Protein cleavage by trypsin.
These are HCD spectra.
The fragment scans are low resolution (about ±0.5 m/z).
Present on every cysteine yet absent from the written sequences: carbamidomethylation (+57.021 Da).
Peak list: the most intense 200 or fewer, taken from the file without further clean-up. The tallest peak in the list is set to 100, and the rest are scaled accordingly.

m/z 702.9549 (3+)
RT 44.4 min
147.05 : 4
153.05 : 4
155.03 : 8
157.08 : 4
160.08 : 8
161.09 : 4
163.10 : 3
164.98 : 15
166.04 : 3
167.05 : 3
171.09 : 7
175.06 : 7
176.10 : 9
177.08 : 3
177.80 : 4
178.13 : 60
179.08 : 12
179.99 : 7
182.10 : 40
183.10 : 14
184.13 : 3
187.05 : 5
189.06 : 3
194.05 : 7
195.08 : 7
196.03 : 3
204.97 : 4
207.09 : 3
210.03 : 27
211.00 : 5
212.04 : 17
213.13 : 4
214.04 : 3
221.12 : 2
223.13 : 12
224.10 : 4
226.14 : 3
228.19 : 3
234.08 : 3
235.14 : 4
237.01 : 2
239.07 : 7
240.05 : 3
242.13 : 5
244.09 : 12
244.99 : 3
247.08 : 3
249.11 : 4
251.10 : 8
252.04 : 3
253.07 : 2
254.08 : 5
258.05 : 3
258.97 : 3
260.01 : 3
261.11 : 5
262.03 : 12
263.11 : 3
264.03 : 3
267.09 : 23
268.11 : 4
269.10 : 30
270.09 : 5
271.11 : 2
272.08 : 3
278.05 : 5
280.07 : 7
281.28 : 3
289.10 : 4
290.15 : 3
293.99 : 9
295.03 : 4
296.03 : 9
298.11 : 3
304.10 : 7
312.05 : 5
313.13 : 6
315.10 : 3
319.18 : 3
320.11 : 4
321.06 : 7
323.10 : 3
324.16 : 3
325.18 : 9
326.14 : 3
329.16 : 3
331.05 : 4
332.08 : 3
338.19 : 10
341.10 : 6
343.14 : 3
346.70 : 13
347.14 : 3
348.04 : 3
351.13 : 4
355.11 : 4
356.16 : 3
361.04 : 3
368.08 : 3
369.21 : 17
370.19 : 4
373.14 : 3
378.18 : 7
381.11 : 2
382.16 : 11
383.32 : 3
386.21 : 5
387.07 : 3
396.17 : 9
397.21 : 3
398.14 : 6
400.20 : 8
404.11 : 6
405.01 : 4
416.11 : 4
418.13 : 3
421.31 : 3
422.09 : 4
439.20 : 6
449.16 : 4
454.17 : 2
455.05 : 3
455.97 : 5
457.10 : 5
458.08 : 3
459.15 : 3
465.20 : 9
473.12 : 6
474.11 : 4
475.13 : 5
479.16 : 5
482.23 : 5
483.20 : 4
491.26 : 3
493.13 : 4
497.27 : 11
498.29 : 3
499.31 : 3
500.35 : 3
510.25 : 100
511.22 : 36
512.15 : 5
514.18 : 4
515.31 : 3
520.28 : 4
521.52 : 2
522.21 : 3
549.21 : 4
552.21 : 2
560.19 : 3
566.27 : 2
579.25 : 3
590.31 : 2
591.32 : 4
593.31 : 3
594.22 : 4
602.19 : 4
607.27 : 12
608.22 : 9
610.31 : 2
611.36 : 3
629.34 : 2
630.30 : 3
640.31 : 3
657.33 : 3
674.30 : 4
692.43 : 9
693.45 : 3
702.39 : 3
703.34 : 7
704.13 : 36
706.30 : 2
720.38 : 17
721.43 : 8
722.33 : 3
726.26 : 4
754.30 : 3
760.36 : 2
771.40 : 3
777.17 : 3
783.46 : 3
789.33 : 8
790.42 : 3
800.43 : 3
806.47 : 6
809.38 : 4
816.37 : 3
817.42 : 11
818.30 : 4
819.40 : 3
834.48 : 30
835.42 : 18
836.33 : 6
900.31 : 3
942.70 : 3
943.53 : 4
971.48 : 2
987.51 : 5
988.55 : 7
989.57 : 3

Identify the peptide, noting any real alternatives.
HEENPINPGVDQCCTSSY (high, 99%)

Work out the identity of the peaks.
182.10 [y1]; 267.09 [b2]; 269.10 [y2]; 338.19 [y3-H2O]; 396.17 [b3]; 397.21 [b3 M+1]; 510.25 [b4]; 511.22 [b4 M+1]; 607.27 [b5]; 720.38 [b6]; 721.43 [b6 M+1]; 834.48 [b7]; 835.42 [b7 M+1]

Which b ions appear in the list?
b2, b3, b4, b5, b6 and b7.